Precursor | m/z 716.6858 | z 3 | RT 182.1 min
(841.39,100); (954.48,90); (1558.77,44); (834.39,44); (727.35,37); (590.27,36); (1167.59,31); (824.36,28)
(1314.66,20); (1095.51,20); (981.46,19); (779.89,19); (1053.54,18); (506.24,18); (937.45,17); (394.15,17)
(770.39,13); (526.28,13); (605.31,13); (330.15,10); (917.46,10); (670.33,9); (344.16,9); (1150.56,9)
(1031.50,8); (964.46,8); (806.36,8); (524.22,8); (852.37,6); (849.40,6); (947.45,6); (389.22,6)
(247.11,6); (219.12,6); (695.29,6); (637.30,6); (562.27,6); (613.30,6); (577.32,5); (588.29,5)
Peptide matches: {"M(ox)VM(ox)PVPFFNVINGGSHAGNK": 0.99}
Molecular formula: C95H146N26O27S2; Calculated mass: 2147.0292 Da; Mass error: +3.0 ppm; Matched intensity: 91%; Species: Toxoplasma gondii; Observed mass: 2147.036 Da; Order not fixed by the main ion series: M1-V2, P4-V5, P6-F7, A17-K20
Peaks accounted for:
- 219.12: a2
- 247.11: b2
- 330.15: b3-CH4SO
- 344.16: internal VM(ox)P
- 389.22: y4
- 394.15: b3
- 506.24: internal PFFN
- 526.28: y5
- 562.27: a5
- 590.27: b5
- 605.31: internal PFFNV
- 613.30: y6
- 670.33: y7
- 727.35: y8
- 770.39: b7-CH4SO
- 779.89: y15++
- 824.36: y9-NH3
- 834.39: b7
- 841.39: y9
- 917.46: b8-CH4SO
- 937.45: y10-NH3
- 954.48: y10
- 981.46: b8
- 1031.50: b9-CH4SO
- 1053.54: y11
- 1095.51: b9
- 1150.56: y12-NH3
- 1167.59: y12
- 1314.66: y13
- 1558.77: y15

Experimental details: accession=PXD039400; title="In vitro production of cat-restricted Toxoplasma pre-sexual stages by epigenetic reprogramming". The study's record names Homo sapiens and Toxoplasma gondii RH. The sample: strain: RH AP2XII-1 mAID / AP2XI-2 mAID; material: infected human foreskin fibroblast cells; genotype: AP2XII-1 and AP2XI-2 conditional double knockdown (auxin-inducible degron); treatment: indole-3-acetic acid (AP2 depletion); time: 48 h; medium: DMEM with 10% fetal bovine serum. Digestion protease: trypsin. The instrument was Q Exactive HF.